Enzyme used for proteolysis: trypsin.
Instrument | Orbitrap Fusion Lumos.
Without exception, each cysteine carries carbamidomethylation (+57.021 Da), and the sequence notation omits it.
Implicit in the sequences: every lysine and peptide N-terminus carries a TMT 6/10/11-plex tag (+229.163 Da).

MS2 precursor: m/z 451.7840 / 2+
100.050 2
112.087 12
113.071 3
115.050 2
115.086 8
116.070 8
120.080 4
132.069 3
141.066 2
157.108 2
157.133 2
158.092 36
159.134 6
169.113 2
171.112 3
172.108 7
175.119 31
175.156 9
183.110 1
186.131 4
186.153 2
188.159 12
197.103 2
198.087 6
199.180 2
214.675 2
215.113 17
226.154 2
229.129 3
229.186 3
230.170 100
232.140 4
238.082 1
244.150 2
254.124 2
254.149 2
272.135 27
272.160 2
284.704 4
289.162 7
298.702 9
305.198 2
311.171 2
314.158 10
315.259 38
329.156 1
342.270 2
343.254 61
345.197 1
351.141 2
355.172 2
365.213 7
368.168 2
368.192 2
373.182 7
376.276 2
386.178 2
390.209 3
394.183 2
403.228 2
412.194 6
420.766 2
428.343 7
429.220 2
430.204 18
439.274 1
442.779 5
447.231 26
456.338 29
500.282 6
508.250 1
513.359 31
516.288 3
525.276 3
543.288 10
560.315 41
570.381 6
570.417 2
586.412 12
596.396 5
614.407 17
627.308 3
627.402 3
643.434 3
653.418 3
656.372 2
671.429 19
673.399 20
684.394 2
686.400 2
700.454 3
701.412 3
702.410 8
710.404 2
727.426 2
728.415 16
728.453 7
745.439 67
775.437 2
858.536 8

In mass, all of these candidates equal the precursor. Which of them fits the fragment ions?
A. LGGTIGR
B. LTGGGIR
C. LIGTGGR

Answer: C

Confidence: very high
Interpreted peaks:
- y1, 175.119
- y2, 232.140
- y3, 289.162
- y4, 390.209
- y5, 447.231
- y6, 560.315
- b1, 343.254
- b2, 456.338
- b3, 513.359
- b4, 614.407
- b5, 671.429
- b6, 728.453
- y1-H2O, 157.108
- y1-NH3, 158.092
- y2-NH3, 215.113
- y3-NH3, 272.135
- y4-NH3, 373.182
- y5-H2O, 429.220
- y5-NH3, 430.204
- y6-NH3, 543.288
- b4-H2O, 596.396
- b5-H2O, 653.418
- a1, 315.259
- a2, 428.343
- a4, 586.412
- a5, 643.434
- a6, 700.454
- p-H2O++, 442.779
- internal GG, 115.050
- internal IG, 171.112
- internal IGT-H2O, 254.149
- internal IGT, 272.160
- Imm-R-NH3, 112.087
- whole tag, 230.170